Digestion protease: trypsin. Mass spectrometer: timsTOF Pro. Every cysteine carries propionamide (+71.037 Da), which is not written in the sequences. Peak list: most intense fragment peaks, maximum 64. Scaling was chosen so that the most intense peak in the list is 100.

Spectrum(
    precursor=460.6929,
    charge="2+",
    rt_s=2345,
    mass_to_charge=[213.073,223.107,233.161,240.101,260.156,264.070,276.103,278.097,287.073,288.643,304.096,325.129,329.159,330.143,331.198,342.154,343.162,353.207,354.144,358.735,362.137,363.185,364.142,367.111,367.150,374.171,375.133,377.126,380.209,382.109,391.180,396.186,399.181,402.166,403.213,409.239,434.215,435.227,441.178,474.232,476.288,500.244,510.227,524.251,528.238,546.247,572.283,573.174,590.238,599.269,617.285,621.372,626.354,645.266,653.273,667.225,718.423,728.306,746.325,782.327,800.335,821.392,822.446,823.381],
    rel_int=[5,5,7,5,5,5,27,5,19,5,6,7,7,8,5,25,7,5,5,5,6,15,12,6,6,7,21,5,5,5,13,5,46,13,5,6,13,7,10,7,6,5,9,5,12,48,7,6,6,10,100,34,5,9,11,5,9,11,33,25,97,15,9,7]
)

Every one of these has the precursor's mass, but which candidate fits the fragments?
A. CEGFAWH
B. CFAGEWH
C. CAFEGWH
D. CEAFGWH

D, that is, CEAFGWH. The number of matched b and y ions is 4 for A, 3 for B, 3 for C and 7 for D.

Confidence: 0.99
Peaks accounted for: 276.10 = a2 | 304.10 = b2 | 342.15 = y2 | 375.13 = b3 | 399.18 = y3 | 528.24 = y4-H2O | 546.25 = y4 | 617.29 = y5 | 728.31 = y6-H2O | 746.33 = y6